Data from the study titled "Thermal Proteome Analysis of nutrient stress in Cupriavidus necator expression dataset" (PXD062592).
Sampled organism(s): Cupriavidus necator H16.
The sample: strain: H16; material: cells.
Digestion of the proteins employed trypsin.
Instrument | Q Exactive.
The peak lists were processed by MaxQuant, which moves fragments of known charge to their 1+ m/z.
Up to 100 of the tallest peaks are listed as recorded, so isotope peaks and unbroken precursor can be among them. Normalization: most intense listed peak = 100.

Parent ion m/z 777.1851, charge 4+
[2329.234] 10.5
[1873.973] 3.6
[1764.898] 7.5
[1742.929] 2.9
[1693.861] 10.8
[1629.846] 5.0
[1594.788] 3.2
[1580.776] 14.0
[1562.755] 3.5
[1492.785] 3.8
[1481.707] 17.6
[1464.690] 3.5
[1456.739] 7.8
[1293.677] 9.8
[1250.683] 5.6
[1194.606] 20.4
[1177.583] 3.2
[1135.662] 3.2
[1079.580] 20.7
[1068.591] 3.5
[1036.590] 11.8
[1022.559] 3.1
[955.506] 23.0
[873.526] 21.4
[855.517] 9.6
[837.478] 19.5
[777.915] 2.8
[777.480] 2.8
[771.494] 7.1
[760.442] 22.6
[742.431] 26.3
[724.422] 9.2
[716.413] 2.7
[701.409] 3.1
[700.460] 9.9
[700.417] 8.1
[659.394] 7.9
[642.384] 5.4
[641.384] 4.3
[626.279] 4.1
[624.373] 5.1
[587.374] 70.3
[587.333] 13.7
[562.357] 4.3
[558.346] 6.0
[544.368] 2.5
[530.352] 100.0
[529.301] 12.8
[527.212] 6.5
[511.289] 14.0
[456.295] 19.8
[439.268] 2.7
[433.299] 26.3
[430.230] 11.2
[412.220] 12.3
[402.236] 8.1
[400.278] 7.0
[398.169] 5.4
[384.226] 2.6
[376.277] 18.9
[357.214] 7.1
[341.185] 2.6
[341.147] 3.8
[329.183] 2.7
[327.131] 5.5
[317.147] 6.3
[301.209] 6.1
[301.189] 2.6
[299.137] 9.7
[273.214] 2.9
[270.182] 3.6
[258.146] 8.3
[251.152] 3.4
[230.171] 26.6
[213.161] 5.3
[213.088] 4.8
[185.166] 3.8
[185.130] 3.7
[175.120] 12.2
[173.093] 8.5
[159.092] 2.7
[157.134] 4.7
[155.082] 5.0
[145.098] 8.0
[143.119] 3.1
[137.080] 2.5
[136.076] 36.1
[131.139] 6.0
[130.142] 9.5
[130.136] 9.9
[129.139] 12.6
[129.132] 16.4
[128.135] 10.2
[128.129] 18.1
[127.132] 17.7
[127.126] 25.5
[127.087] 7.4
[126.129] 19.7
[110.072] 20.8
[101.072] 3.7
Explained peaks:
- 530.352: y3
- 587.374: y4
- 230.171: tag ion
- 433.299: y2
- 127.126: reporter ion
- 126.129: reporter ion
- 376.277: y1
- 128.129: reporter ion
- 127.132: reporter ion
- 129.132: reporter ion
- 511.289: b6-H2O
- 529.301: b6
- 129.139: reporter ion
- 412.220: b5-H2O
- 430.230: b5
- 128.135: reporter ion
- 130.136: reporter ion
- 700.460: y5
- 299.137: b4-H2O
- 130.142: reporter ion
- 173.093: b2
- 258.146: internal SGI
- 402.236: a5
- 145.098: a2
- 357.214: internal SGIV
- 771.494: y6
- 527.212: internal PDQGE
- 317.147: b4
- 131.139: reporter ion
- 558.346: internal AEK(tmt)
- 327.131: internal PDN
- 642.384: b7
- 398.169: internal PDNA
- 624.373: b7-H2O
- 155.082: b2-H2O
- 626.279: internal PDQGEV
- 341.147: internal PDQ
- 101.072: imm Q
- 270.182: internal GIV
- 329.183: internal ASGI
Rank 1: TASGIVIPDNAAEK(tmt)PDQGEVLAIGPGK(tmt), very strong
Error: -0.3 ppm | Backbone bonds with an ion: 11 of 26 | Taxon: Cupriavidus necator | Residues whose order the peaks leave open: T1-A2, S3-G4, P8-L21